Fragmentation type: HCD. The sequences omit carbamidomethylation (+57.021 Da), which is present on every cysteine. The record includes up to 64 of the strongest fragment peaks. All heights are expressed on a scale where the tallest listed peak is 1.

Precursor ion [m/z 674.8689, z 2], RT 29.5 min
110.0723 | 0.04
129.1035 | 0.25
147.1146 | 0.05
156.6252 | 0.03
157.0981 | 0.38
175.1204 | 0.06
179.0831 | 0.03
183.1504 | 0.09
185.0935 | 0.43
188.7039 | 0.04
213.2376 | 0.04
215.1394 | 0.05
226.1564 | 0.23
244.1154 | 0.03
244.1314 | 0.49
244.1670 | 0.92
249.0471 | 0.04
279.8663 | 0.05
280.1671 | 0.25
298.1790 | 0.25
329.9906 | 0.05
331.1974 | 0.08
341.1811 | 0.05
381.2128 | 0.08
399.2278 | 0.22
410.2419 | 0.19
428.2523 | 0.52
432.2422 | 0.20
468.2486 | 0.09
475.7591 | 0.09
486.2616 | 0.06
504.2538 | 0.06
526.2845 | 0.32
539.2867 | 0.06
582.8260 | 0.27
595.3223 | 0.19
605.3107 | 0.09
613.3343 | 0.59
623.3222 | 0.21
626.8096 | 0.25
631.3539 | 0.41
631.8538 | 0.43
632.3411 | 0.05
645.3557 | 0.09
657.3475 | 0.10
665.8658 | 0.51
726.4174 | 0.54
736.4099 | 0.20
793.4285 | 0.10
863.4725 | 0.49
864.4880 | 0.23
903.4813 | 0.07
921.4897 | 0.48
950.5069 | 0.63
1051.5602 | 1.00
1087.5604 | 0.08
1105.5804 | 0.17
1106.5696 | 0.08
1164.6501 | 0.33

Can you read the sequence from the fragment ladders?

The precursor's neutral mass is 1347.723 Da, given m/z 674.8689 and charge 2+.

The y ladder begins at 19.018 (water plus a proton) and is read from the C-terminus:
y1 147.1146: +128.0968 = K
y2 244.1670: +97.0524 = P
y3 331.1974: +87.0304 = S
y4 428.2523: +97.0549 = P
y6 613.3343: +185.0820 = a gap consistent with A + N, or G + Q
y7 726.4174: +113.0831 = L/I
y8 863.4725: +137.0551 = H
y9 950.5069: +87.0344 = S
y10 1051.5602: +101.0533 = T
y11 1164.6501: +113.0899 = L/I
Step from the final y ion to the whole peptide (MH+): 184.08 = a gap consistent with P + S

Stepping through the b ions from the N-terminus, beginning from a proton (1.007):
b2 185.0935: +184.0862 = a gap consistent with P + S
b3 298.1790: +113.0855 = L/I
b4 399.2278: +101.0488 = T
b5 486.2616: +87.0338 = S
b6 623.3222: +137.0606 = H
b7 736.4099: +113.0877 = L/I
b8 793.4285: +57.0186 = G
b9 921.4897: +128.0612 = Q
b11 1105.5804: +184.0907 = a gap consistent with P + S
Spacing between the final b ion and MH+ minus water: 225.14 = a gap consistent with K + P

From these steps alone: [gap 184.0862]LTSHLGQPSPK. L is written for L/I.

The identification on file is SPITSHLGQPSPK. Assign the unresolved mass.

184.0862 = SP (calculated 184.085)
Whole peptide: calculated 1347.715 Da, measured 1347.723.

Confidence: very high
Annotated peaks: immonium H at 110.07, y1-H2O at 129.10, y1 at 147.11, a2 at 157.10, b2 at 185.09, IT internal at 215.14, y2-H2O at 226.16, y2 at 244.17, b3-H2O at 280.17, b3 at 298.18, y3 at 331.20, b4-H2O at 381.21, b4 at 399.23, y4-H2O at 410.24, y4 at 428.25, y8 2+ at 432.24, b5-H2O at 468.25, y9 2+ at 475.76, b5 at 486.26, y10 2+ at 526.28, y5-NH3 at 539.29, y11 2+ at 582.83, y6-H2O at 595.32, b6-H2O at 605.31, y6 at 613.33, b6 at 623.32, y12 2+ at 631.35, y12 2+ M+1 at 631.85, parent-H2O 2+ at 665.87, y7 at 726.42, b7 at 736.41, b8 at 793.43, y8 at 863.47, b9-H2O at 903.48, b9 at 921.49, y9 at 950.51, y10 at 1051.56, b11-H2O at 1087.56, b11 at 1105.58, y11 at 1164.65